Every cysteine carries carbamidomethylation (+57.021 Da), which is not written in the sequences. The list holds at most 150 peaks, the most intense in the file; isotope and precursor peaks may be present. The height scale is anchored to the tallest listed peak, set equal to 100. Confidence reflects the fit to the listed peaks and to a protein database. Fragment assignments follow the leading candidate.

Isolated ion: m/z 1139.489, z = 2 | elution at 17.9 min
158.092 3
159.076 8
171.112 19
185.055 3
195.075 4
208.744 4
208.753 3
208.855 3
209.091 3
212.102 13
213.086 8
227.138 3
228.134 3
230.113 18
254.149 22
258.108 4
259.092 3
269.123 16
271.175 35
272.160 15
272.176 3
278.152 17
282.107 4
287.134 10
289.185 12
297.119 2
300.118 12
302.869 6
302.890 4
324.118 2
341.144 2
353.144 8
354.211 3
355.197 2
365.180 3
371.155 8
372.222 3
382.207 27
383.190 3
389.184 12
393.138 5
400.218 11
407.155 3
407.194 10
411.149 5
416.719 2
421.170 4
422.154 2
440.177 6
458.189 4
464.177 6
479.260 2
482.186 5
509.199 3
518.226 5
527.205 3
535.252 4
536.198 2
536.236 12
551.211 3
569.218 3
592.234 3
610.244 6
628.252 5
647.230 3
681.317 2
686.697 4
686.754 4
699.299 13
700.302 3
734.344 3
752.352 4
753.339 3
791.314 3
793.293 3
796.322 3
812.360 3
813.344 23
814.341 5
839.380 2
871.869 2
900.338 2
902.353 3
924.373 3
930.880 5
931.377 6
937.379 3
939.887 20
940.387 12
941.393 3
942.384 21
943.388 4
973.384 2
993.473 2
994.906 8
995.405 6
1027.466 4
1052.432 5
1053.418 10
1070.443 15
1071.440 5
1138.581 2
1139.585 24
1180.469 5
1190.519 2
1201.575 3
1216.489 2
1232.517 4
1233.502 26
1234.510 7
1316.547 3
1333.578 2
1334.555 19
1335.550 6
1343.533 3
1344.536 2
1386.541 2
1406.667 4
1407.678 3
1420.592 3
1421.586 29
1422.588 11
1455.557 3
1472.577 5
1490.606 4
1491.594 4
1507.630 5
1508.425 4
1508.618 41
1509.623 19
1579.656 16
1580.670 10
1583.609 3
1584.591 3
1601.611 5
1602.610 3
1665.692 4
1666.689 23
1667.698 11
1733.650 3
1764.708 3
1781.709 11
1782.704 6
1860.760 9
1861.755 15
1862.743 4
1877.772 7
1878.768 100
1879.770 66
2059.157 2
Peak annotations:
  278.152 y2+ +MK
  407.194 y3+ +Q(+0.98)
  536.236 y4+ +E
  699.299 y5+ +Y
  813.344 y6+ +N
  942.384 y7+ +E
  1070.443 y8+ +Q
  1233.502 y9+ +Y
  1334.555 y10+ +T
  1421.586 y11+ +S
  1508.618 y12+ +S
  1666.689 y14+ +SA
  1781.709 y15+ +D
  1878.768 y16+ +P
  939.887 y16++
  171.112 b2+ +LG
  272.160 b3+ +T
  400.218 b4+ +Q
  389.184 y3-H2O+
  518.226 y4-H2O+
  796.322 y6-NH3+
  924.373 y7-H2O+
  1052.432 y8-H2O+
  1053.418 y8-NH3+
  1216.489 y9-NH3+
  1316.547 y10-H2O+
  1490.606 y12-H2O+
  1491.594 y12-NH3+
  1860.760 y16-H2O+
  930.880 y16-H2O++
  931.377 y16-NH3++
  994.906 y17-H2O++
  254.149 b3-H2O+
  382.207 b4-H2O+
  383.190 b4-NH3+
  479.260 b5-H2O+
  681.317 b7-H2O+
  752.352 b8-H2O+
  753.339 b8-NH3+
  839.380 b9-H2O+
  1027.466 b11-H2O+
  1190.519 b12-H2O+
  372.222 a4+
  159.076 internal GT
  212.102 internal TQ-H2O
  213.086 internal PD
  230.113 internal TQ
  258.108 internal QE
  259.092 internal EQ(+0.98)
  269.123 internal GTQ-H2O
  282.107 internal PDS-H2O
  287.134 internal GTQ
  300.118 internal PDS
  341.144 internal QPD
  371.155 internal PDSA
  407.155 internal ENY
  421.170 internal YQE
  422.154 internal YEQ(+0.98)
  458.189 internal PDSAS
  536.198 internal ENYE
  700.302 y5+ isotope
  814.341 y6+ isotope
  940.387 y16++ isotope
  943.388 y7+ isotope
  995.405 y17-H2O++ isotope
  1071.440 y8+ isotope
  1234.510 y9+ isotope
  1335.550 y10+ isotope
  1422.588 y11+ isotope
  1509.623 y12+ isotope
  1667.698 y14+ isotope
  1782.704 y15+ isotope
  1861.755 y16-H2O+ isotope
  1879.770 y16+ isotope
Hits:
1. LGTQPDSASSTYQENYEQ(+0.98)MK [high, 99%]
Modifications: deamidation on Q18
Molecular formula: C95H144N24O39S
Calculated monoisotopic mass: 2276.9743 Da
Explained intensity: 72%
Bond coverage: 16 of 19
Source protein: Methylcrotonoyl-CoA carboxylase beta chain, mitochondrial (Mccc2, Q3ULD5)
Protein's organism: Mus musculus
Precursor neutral mass: 2276.963 Da

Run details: The sample comes from Mus musculus. Sample details: genotype: wild type; treatment: anti-MCCA antibody pull-down. The protein sample was treated with trypsin for digestion. Instrument and fragmentation method: Q Exactive, HCD.